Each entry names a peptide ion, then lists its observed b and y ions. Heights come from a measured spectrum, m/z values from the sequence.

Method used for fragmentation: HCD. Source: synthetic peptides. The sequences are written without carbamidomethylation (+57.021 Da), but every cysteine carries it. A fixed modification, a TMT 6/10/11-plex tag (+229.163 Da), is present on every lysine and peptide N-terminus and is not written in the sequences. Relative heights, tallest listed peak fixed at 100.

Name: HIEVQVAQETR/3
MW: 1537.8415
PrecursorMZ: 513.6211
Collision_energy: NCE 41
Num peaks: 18
175.119 26 y1
184.118 5 b1 2+
240.660 6 b2 2+
276.167 21 y2
305.182 43 b3 2+
354.716 11 b4 2+
367.229 100 b1
405.209 11 y3
418.745 6 b5 2+
480.313 38 b2
533.268 18 y4
604.305 57 y5
609.356 85 b3
703.373 34 y6
708.424 26 b4
831.432 11 y7
836.483 10 b5
930.500 4 y8

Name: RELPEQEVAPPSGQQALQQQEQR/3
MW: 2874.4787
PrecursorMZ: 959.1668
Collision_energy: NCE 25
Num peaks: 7
556.301 11 b7 2+
605.835 22 b8 2+
641.354 67 b9 2+
797.900 100 y14 2+
938.492 11 b15 2+
1281.700 44 b9
1594.793 11 y14

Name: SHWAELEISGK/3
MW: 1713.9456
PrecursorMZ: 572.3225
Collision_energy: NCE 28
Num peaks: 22
260.668 3 y3 2+
317.210 3 y4 2+
320.674 9 b3 2+
356.192 18 b4 2+
376.276 6 y1
420.714 81 b5 2+
433.297 40 y2
454.261 15 b2
477.256 42 b6 2+
520.329 85 y3
541.777 100 b7 2+
598.319 12 b8 2+
633.413 35 y4
640.340 5 b3
641.835 6 b9 2+
711.378 7 b4
762.456 17 y5
840.420 9 b5
875.540 5 y6
953.504 4 b6
1004.583 2 y7
1082.547 7 b7

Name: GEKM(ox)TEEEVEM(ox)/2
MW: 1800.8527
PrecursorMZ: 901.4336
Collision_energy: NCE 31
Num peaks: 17
166.053 14 y1
287.192 1 b1
295.096 12 y2
394.164 5 y3
416.234 7 b2
511.291 2 b5 2+
523.207 1 y4
575.813 13 b6 2+
640.334 19 b7 2+
704.855 83 b8 2+
754.389 77 b9 2+
818.911 100 b10 2+
920.528 2 b4
1150.618 2 b6
1279.660 2 b7
1408.703 3 b8
1507.771 3 b9